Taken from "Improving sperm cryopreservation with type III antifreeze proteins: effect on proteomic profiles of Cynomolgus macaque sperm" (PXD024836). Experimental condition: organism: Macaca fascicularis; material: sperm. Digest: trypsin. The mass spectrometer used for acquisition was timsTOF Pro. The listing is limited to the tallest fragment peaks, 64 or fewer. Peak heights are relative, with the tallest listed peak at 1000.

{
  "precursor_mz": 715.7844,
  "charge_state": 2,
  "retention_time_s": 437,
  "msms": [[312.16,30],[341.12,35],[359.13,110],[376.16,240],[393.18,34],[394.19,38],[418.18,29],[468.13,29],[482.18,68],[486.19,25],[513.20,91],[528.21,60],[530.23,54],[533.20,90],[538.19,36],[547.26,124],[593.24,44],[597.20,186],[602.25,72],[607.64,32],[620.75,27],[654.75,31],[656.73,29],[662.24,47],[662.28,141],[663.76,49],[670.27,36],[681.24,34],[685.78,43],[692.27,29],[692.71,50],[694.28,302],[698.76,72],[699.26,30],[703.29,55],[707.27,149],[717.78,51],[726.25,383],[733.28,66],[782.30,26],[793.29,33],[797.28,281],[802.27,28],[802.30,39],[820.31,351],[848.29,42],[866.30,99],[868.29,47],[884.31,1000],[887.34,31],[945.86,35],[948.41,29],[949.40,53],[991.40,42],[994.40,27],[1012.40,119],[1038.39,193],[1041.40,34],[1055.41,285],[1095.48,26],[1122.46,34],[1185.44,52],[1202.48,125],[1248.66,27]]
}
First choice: NNFK[Carbamyl]SAEDC[Carbamidomethyl]M[Oxidation]R - highly likely
Modifications: carbamylation on K4, carbamidomethylation on C9 and oxidation on M10 | Monoisotopic mass: 1429.5714 Da | Backbone bonds with an ion: 7 of 10 | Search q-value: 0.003 | Observed mass: 1429.554 Da | Residues whose order the peaks leave open: C9-R11
Ion assignments:
y3 482.18
y4 597.20
y5 726.25
y6 797.28
y7 884.31
y8 1055.41
y8^2 528.21
y9 1202.48
b3 376.16
b4 547.26
y3-CH4SO 418.18
y4-CH4SO 533.20
y5-CH4SO 662.24
y6-CH4SO 733.28
y7-CH4SO 820.31
y7-H2O 866.30
y8-NH3 1038.39
y9-NH3 1185.44
b3-NH3 359.13
b4-NH3 530.23
precursor-NH3^2 707.27